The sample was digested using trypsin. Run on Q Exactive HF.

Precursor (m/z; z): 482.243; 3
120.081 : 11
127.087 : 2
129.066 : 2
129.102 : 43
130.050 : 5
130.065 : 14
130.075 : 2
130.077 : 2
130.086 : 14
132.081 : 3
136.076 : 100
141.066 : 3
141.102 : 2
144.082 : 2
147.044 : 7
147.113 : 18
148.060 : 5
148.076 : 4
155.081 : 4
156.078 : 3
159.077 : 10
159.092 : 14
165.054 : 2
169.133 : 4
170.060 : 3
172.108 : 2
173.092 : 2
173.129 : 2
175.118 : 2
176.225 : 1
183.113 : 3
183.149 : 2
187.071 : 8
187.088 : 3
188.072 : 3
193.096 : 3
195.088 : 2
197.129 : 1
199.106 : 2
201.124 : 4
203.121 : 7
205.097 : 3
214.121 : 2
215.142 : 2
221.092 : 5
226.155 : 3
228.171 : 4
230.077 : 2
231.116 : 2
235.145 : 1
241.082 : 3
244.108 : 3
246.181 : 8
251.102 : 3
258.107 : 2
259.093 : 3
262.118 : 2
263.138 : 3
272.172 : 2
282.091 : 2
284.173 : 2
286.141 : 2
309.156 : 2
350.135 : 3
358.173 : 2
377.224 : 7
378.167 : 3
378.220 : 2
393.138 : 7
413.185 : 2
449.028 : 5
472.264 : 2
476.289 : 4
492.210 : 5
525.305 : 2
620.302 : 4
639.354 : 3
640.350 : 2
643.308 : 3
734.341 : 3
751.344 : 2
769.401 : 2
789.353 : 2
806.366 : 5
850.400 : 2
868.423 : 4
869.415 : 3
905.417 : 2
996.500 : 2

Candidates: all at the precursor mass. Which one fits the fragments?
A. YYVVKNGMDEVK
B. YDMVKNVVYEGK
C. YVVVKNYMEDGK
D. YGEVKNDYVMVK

Option D. b and y ions matched in the spectrum: 2 for A, 3 for B, 2 for C and 9 for D.

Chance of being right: 0.99
Assignments: 136.08 [immonium Y], 129.10 [y1-H2O+], 147.11 [y1+], 130.09 [y1-NH3+], 246.18 [y2+], 393.14 [internal-NDY], 377.22 [y3+], 806.37 [b7+], 221.09 [b2+], 492.21 [internal-NDYV], 868.42 [y7+], 228.17 [y2-H2O+], 476.29 [y4+], 193.10 [a2+], 639.35 [y5+], 350.14 [b3+], 378.17 [internal-DYV], 286.14 [internal-GEV], 358.17 [internal-KND]